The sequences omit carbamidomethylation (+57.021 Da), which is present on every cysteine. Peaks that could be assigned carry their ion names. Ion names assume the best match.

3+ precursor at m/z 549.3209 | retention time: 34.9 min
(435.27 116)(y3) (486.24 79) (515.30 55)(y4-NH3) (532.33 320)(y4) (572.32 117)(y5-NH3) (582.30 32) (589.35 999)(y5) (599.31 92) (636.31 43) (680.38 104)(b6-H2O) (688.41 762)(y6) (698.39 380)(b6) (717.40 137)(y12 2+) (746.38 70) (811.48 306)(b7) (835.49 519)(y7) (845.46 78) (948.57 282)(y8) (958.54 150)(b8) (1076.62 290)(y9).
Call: VLNDKQIFVGPFLR
Match probability: 0.99
PTMs: none
Elemental formula: C78H124N20O19
Calculated monoisotopic mass: 1644.9352 Da
Precursor mass error: +3.5 ppm
Intensity explained: 92%
Backbone bonds with an ion: 8 of 13
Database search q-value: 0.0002
Stretches of unproven order: V1-L2, N3-K5, F12-R14

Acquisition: Sample organism: Arabidopsis thaliana. Experimental condition: material: rosette leaf, StrepTactin affinity eluate. Proteolysis was carried out with trypsin. The data come from Q Exactive.